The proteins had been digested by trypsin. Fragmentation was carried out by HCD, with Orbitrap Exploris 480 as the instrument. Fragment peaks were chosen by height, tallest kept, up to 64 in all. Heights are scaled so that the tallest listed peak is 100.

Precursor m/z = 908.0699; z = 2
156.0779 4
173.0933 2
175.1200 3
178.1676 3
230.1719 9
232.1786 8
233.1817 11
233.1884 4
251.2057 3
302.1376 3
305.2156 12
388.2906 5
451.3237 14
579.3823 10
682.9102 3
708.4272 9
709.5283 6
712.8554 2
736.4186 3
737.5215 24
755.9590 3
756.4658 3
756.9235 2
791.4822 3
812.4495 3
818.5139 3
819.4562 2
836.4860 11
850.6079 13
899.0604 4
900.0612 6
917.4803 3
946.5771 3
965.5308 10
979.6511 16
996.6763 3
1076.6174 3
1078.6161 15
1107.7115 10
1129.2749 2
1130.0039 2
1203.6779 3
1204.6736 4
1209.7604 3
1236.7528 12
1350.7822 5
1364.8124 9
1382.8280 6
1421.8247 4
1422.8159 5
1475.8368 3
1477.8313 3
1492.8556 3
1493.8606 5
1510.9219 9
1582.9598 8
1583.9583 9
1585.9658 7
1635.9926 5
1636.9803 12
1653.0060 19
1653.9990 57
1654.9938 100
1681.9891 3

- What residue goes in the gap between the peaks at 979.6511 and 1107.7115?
  Peak-to-peak difference 128.0604; matches glutamine (Q), residue mass 128.0586.

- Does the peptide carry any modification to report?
  Yes. Modification entry: a TMTpro tag on the N-terminus, a TMTpro tag on K1 and a TMTpro tag on K7.

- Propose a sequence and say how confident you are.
  (+304.21)-K(+304.21)LEQEQK(+304.21) (99%)

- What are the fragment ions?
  {"305.2156": "intact tag", "451.3237": "y1", "579.3823": "y2", "682.9102": "b6++", "708.4272": "y3", "709.5283": "a1", "737.5215": "b1", "819.4562": "y4-NH3", "836.4860": "y4", "850.6079": "b2", "899.0604": "precursor-H2O++", "965.5308": "y5", "979.6511": "b3", "1078.6161": "y6", "1107.7115": "b4", "1236.7528": "b5", "1364.8124": "b6"}